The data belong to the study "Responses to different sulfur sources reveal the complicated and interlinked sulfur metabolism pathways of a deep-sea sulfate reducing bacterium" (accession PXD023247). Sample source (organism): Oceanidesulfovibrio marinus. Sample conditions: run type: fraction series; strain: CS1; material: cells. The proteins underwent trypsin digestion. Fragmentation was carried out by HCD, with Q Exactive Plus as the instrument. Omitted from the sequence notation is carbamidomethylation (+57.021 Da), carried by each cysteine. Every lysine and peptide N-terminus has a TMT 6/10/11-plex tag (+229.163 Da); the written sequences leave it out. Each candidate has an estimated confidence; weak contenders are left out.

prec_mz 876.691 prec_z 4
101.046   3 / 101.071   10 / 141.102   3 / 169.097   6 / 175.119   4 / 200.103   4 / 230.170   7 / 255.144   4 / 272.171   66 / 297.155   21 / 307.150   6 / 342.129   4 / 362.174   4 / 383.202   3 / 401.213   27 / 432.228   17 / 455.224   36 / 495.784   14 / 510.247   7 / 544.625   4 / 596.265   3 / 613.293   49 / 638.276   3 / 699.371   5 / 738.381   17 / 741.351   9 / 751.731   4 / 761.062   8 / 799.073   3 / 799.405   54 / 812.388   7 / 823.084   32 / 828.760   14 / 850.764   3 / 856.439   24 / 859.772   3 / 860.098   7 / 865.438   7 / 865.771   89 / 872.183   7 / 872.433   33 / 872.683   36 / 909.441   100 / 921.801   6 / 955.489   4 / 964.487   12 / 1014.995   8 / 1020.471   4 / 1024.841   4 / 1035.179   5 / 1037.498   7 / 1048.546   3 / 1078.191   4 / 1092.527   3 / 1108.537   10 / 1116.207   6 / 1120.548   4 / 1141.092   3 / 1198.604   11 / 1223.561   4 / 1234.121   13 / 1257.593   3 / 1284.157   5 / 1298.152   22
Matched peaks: y1 = 175.119; y2 = 272.171; y3 = 401.213; y5 = 613.293; y5^2 = 307.150; y6 = 741.351; y7 = 812.388; y8 = 909.441; y8^2 = 455.224; y9 = 1037.498; y10 = 1108.537; y11 = 1223.561; y20^2 = 1014.995; y24^2 = 1257.593; y27^3 = 1024.841; b2 = 432.228; b5^2 = 495.784; b9^2 = 738.381; b10^3 = 544.625; b16^2 = 1048.546; b16^3 = 699.371; b18^2 = 1141.092; b18^3 = 761.062; b19^2 = 1198.604; b19^3 = 799.405; b20^2 = 1234.121; b20^3 = 823.084; b21^2 = 1298.152; b21^3 = 865.771; b23^3 = 921.801; b24^3 = 964.487; b26^3 = 1035.179; b27^3 = 1078.191; y2-17 = 255.144; y3-18 = 383.202; y5-17 = 596.265; y6-18^2 = 362.174; y9-17 = 1020.471; y9-18^2 = 510.247; b11-17^2 = 856.439; parent-18^4 = 872.183; parent-17^4 = 872.433; internal PA-28 = 141.102; internal PA = 169.097; internal AQ = 200.103; internal AQP = 297.155; internal PDE = 342.129; internal PAQPDE = 638.276; immonium Q = 101.071; tag ion = 230.170; parent-17^4 isotope = 872.683
Peptide call: SDSNKPLCDRPGGGPVGQDAQPAQPDEPR (99%)
Mods: only the fixed ones
Theoretical neutral mass: 3502.7265 Da
Intensity explained: 93%
Bond coverage: 15 of 28
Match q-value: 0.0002
Protein: Alkyl hydroperoxide reductase C (DQK91_16965, A0A6P1ZCI2)
Position in protein: 2-30
Residues whose order the peaks leave open: S1-D2, S3-K5, P6-D9, P11-V16, G17-Q18, P25-D26